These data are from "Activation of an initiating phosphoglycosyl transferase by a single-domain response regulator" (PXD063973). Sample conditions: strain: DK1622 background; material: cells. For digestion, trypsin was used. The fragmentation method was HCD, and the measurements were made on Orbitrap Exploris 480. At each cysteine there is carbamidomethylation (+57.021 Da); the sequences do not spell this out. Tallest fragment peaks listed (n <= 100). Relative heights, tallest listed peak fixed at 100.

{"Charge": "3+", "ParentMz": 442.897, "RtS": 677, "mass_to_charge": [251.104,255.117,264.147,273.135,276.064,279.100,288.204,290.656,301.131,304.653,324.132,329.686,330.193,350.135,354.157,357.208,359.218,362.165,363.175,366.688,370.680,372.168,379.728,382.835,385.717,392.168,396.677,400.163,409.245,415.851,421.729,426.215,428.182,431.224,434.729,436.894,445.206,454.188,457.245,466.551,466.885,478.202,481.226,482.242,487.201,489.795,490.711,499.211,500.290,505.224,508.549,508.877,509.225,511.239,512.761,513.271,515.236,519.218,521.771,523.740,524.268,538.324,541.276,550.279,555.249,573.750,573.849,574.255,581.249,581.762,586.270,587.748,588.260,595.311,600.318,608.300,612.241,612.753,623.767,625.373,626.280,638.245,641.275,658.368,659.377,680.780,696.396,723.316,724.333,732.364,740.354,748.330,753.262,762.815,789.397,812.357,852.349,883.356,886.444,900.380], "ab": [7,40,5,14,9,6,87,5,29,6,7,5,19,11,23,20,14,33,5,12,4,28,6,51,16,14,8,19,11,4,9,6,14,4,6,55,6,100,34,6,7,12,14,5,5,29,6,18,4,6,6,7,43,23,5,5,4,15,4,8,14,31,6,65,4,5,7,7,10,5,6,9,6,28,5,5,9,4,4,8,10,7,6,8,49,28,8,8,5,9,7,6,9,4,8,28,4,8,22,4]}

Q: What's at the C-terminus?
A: Residue: arginine (R).

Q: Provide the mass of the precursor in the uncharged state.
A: 1325.669 Da = 3 × (m/z − 1.00728).

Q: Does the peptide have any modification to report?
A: Nope.

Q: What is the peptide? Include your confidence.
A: QVGEAEGRPDLR - high, 99%

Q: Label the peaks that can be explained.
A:
288.204	y2+
357.208	y6++
421.729	y7++
436.894	precursor-H2O+++
457.245	y8++
500.290	y4+
511.239	b10-H2O++
512.761	y9-H2O++
521.771	y9++
541.276	y10-H2O++
550.279	y10++

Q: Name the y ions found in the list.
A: y2, y4, y6, y7, y8, y9 and y10.

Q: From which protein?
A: Sporulation initiation inhibitor protein (MXAN_5815, Q1D071), residues 176 to 187.

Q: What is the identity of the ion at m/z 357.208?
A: You are looking at y6++ at m/z 357.208, which corresponds to the last 6 residues (GRPDLR), charge 2+.